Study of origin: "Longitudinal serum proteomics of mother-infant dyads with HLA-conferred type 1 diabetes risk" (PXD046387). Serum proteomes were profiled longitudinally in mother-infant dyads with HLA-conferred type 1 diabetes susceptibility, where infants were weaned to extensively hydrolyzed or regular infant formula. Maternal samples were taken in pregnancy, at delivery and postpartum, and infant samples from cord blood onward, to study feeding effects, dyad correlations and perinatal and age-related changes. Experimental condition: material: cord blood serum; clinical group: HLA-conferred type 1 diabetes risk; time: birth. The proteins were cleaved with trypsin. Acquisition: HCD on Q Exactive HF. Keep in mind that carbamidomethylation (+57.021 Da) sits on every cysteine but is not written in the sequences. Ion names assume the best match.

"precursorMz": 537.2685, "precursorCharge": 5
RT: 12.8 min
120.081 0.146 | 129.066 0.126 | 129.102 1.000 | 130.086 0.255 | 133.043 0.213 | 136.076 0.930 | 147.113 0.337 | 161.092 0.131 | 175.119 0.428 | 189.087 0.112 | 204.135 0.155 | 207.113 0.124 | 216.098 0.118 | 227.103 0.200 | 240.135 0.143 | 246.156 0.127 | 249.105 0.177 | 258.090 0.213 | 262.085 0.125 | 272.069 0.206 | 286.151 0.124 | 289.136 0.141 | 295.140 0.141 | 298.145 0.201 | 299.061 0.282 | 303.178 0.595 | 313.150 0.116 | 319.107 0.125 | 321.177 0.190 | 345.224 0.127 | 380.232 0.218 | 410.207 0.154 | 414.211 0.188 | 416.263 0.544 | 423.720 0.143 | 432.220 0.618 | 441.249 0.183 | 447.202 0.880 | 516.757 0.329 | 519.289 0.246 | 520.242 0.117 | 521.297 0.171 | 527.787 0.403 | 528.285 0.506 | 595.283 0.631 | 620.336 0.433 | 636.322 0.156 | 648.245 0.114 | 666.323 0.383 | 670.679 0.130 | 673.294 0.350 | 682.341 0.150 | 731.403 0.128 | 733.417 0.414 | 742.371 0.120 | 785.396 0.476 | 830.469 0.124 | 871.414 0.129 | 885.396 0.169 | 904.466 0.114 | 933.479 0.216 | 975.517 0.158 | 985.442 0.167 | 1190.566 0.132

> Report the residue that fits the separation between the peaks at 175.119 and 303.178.
Spacing 128.059 -> glutamine (Q), residue mass 128.059.

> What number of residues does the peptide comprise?
It has 24 residues.

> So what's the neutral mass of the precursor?
In daltons, 2681.306, from (m/z − 1.00728) × 5.

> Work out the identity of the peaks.
175.119 is y1 +R, 303.178 is y2 +Q, 432.220 is y3 +E, 595.283 is y4 +Y, 298.145 is y4++, 666.323 is y5 +A, 933.479 is y8 +PGL, 1190.566 is y10 +PC, 785.396 is y14++, 670.679 is y18+++, 289.136 is b2 +KC, 447.202 is b4 +SA, 673.294 is b6 +PE, 985.442 is b9 +PSQ, 286.151 is y2-NH3, 414.211 is y3-H2O, 410.207 is y7-NH3++, 904.466 is y16-H2O++, 216.098 is SQ internal, 227.103 is PE internal, 258.090 is PC internal, 295.140 is PSQ-H2O internal, 313.150 is PSQ internal, 319.107 is CSA internal, 380.232 is KPPG internal, 441.249 is PSQK internal, 133.043 is imm(C(cam)), 136.076 is imm(Y)

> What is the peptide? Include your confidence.
KCSAPEPSQKPPGKPCPGLAYEQR
Probability correct: 99%

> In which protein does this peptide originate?
Properdin (CFP, P27918), residues 223 to 246.

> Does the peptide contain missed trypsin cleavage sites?
Uncut after K1; total 1.

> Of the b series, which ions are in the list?
b2, b4, b6 and b9.